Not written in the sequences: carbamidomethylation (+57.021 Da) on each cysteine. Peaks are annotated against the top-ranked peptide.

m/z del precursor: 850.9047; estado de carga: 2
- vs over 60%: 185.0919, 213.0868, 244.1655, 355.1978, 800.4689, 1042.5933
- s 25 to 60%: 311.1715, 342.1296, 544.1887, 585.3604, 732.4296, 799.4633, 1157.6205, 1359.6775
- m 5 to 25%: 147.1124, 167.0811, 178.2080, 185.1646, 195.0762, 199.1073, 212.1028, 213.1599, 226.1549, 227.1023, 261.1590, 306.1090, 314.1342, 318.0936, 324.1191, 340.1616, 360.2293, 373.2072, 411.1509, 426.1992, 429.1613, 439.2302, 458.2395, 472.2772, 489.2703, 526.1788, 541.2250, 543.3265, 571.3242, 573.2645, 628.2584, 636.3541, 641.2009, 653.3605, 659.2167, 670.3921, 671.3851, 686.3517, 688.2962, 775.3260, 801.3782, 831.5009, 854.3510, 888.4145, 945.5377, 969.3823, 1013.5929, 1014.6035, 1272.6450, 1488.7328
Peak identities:
147.1124  y1
244.1655  y2
373.2072  y3
472.2772  y4
585.3604  y5
732.4296  y6
831.5009  y7
945.5377  y8
1042.5933  y9
1157.6205  y10
1272.6450  y11
1359.6775  y12
1488.7328  y13
213.0868  b2
342.1296  b3
429.1613  b4
544.1887  b5
659.2167  b6
969.3823  b9
226.1549  y2-H2O
355.1978  y3-H2O
195.0762  b2-H2O
324.1191  b3-H2O
411.1509  b4-H2O
526.1788  b5-H2O
641.2009  b6-H2O
185.0919  a2
314.1342  a3
185.1646  int. LV-CO
199.1073  int. PE-CO
212.1028  int. PN
213.1599  int. LV
227.1023  int. PE
261.1590  int. FL
311.1715  int. PNV
318.0936  int. SDD
360.2293  int. VFL
426.1992  int. DPNV
458.2395  int. PNVF
489.2703  int. FLVE
571.3242  int. PNVFL
670.3921  int. PNVFLV
Suggested sequence: DPESDDPNVFLVEPK
Confidence: secure, 99%
PTMs: none
Molecular formula: C75H113N17O28
Monoisotopic mass: 1699.7941 Da
From protein: YD repeat protein (Fjoh_0606, A5FMC0)
Location: 1013-1027
Observed mass: 1699.795 Da

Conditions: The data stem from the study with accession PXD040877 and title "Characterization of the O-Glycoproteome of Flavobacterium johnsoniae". The sample was obtained from Flavobacterium johnsoniae UW101. Conditions of this sample: strain: UW101; extract: SDS-PAGE gel bands, trypsin digest. Protease: trypsin. Analysis was carried out on Orbitrap Fusion Lumos.